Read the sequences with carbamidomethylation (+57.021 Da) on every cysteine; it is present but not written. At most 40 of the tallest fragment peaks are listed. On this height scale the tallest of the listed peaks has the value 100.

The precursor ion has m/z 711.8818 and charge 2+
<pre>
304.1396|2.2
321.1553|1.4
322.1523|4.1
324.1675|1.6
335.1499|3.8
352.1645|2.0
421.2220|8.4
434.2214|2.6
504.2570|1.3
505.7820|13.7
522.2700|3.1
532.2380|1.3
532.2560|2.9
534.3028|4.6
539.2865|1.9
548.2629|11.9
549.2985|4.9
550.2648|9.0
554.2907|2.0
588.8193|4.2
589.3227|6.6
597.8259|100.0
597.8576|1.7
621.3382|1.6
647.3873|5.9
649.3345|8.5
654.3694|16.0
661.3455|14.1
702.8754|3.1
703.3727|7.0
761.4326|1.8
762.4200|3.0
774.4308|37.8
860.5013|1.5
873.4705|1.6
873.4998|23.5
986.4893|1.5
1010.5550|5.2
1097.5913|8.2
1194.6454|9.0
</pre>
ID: DIPSHVLINVCR 99%
Explained intensity: 93% | Bond coverage: 10 of 11 | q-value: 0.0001
What each peak is: 304.14 [int(PSH-18)] | 322.15 [int(PSH)] | 324.17 [int(SHV)] | 335.15 [y_2] | 421.22 [int(PSHV)] | 434.22 [y_3] | 505.78 [y_8^2+] | 522.27 [a_5] | 532.26 [b_5-18] | 534.30 [int(PSHVL)] | 548.26 [y_4] | 549.30 [y_9^2+] | 550.26 [b_5] | 588.82 [y_10-18^2+] | 597.83 [y_10^2+] | 621.34 [a_6] | 647.39 [int(PSHVLI)] | 649.33 [b_6] | 654.37 [y_11^2+] | 661.35 [y_5] | 702.88 [prec-18^2+] | 703.37 [prec-17^2+] | 762.42 [b_7] | 774.43 [y_6] | 873.50 [y_7] | 1010.56 [y_8] | 1097.59 [y_9] | 1194.65 [y_10]

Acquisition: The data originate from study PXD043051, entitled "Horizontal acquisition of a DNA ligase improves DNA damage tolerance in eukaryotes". Taxonomy: Adineta vaga. Sample conditions: material: whole animal soluble protein extract. Proteins were subjected to digestion with trypsin. Analysis was carried out on timsTOF Pro.